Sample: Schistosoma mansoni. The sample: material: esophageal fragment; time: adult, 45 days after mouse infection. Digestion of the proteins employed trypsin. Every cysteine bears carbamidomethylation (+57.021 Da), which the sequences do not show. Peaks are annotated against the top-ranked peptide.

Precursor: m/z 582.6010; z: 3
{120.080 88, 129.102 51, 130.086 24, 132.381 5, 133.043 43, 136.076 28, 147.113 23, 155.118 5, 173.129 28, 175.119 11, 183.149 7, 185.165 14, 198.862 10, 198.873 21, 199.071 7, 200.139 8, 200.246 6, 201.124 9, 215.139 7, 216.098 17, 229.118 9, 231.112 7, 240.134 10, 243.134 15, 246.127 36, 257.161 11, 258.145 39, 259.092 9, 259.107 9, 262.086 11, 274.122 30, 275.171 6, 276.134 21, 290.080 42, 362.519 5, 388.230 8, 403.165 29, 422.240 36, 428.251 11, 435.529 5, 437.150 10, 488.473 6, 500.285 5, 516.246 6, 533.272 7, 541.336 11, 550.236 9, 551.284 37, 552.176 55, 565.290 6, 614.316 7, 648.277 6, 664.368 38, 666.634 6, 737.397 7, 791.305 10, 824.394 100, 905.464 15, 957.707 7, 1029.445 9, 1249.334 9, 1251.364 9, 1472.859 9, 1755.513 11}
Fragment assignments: y1 +K at 147.11, y2 +Q at 275.17, y3 +F at 422.24, y4 +E at 551.28, y5 +I at 664.37, y6 +C at 824.39, b2 +CE at 290.08, b3 +F at 437.15, b4 +D at 552.18, y1-H2O at 129.10, y1-NH3 at 130.09, y2-H2O at 257.16, y2-NH3 at 258.15, y4-H2O at 533.27, b7-H2O at 791.31, a1 at 133.04, a2 at 262.09, internal SI-CO at 173.13, internal SI at 201.12, internal IE-CO at 215.14, internal DL at 229.12, internal IE at 243.13, internal IC-CO at 246.13, internal IC at 274.12, internal FQ at 276.13, internal CIE at 403.17, internal ICIE at 516.25, internal CIEF at 550.24, F immonium at 120.08
Sequence: CEFDLGSICIEFQK
Assignment confidence: high, 99%
Competing matches: n/a
Modified residues: only the fixed ones | Monoisotopic mass: 1744.7800 Da | Error: +0.6 ppm | Explained intensity: 72% | Backbone bonds with an ion: 9 of 13 | Neutral mass: 1744.781 Da